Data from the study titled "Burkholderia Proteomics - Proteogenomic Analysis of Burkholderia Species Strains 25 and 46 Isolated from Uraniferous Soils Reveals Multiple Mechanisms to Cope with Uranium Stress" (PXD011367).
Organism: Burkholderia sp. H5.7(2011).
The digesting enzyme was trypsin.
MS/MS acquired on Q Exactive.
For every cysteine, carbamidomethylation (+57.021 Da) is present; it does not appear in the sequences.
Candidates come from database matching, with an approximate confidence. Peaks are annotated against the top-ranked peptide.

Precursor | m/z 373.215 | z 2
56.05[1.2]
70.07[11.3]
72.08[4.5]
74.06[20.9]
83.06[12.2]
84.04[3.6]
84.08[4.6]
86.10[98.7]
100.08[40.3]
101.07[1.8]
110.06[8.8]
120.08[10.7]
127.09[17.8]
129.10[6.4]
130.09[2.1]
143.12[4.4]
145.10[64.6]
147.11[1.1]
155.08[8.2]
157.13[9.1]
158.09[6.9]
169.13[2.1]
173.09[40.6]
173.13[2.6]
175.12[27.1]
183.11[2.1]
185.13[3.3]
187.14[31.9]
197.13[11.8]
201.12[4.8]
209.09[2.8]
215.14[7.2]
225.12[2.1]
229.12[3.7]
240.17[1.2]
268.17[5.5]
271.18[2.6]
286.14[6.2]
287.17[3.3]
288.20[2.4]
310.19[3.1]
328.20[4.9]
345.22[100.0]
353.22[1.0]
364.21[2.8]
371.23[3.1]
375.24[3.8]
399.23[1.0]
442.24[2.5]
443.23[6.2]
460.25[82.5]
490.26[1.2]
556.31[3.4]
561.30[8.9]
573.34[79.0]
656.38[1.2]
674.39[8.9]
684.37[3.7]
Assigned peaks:
175.12 y1 +R
288.20 y2 +L
345.22 y3 +G
460.25 y4 +D
573.34 y5 +L
287.17 y5^2
674.39 y6 +T
173.09 b2 +AT
158.09 y1-NH3
271.18 y2-NH3
328.20 y3-NH3
442.24 y4-H2O
443.23 y4-NH3
556.31 y5-NH3
656.38 y6-H2O
155.08 b2-H2O
268.17 b3-H2O
145.10 a2
364.21 prec-H2O^2
187.14 int. TL-CO
197.13 int. TL-H2O
201.12 int. LD-CO
215.14 int. TL
229.12 int. LD
286.14 int. LDG
74.06 Imm-T
86.10 Imm-L/I
Matches: {"ATLDGLR": "99%"}
Monoisotopic mass: 744.4130 Da
Cleavages seen: 6 of 6
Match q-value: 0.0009
Observed mass: 744.415 Da
Order not fixed by the main ion series: none